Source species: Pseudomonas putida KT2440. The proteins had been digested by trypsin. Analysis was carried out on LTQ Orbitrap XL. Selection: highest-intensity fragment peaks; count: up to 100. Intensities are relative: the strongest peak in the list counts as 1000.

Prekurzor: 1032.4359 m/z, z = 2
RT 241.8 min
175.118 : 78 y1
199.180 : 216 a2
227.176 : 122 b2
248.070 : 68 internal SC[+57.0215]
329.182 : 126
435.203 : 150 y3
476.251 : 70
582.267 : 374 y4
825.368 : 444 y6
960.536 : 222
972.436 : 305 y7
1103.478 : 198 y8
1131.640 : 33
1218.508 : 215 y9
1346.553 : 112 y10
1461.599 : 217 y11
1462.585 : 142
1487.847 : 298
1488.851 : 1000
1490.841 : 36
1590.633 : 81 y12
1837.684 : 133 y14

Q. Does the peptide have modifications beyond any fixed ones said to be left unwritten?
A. Yes. To report: carbamidomethylation on C4.

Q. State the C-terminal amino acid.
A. Residue: arginine (R).

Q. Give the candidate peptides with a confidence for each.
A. LLSC[+57.0215]EDQDMFGWFMER
Match confidence: 0.99

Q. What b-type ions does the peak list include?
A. b2.

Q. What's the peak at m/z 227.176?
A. That peak, m/z 227.176, is b2: the first 2 residues (LL), charge 1+.

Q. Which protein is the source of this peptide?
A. FAD assembly factor SdhE (sdhE, Q88MZ4), residues 47 to 62.